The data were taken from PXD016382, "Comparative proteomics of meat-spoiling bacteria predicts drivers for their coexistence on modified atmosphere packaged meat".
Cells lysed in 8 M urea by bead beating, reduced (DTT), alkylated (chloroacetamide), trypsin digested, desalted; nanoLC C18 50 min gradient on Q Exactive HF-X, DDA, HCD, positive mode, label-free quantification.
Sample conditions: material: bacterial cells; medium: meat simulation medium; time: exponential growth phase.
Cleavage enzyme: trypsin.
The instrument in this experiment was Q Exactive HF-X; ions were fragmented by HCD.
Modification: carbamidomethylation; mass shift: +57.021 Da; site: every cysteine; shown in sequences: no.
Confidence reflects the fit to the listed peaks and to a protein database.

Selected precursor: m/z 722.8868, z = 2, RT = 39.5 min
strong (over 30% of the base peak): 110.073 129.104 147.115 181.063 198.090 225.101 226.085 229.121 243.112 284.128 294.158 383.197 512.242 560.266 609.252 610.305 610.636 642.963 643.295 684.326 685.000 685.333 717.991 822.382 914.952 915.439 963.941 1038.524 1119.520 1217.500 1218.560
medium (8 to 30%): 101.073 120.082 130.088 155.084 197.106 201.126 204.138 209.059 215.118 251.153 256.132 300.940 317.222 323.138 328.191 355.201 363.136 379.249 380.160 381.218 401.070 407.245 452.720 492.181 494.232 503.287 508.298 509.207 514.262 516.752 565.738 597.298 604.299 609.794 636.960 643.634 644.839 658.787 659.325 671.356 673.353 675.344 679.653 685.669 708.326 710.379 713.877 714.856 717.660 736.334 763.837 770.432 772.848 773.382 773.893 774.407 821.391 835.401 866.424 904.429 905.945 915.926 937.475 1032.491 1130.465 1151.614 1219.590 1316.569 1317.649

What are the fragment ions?
147.115 (y1); 204.138 (y2); 317.222 (y3); 503.287 (y5); 675.344 (y7); 774.407 (y8); 937.475 (y9); 1038.524 (y10); 1151.614 (y11); 644.839 (y12^2); 673.353 (y13^2); 294.158 (b3); 407.245 (b4); 508.298 (b5); 671.356 (b6); 770.432 (b7); 130.088 (y1-17); 129.104 (a2); 379.249 (a4); 713.877 (precursor-18^2); 110.073 (Imm-H)

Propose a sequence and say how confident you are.
  VGHLTYVGDADLGK - 0.99

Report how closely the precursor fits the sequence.
Theoretical m/z = 722.8752, thus error = +16.1 ppm.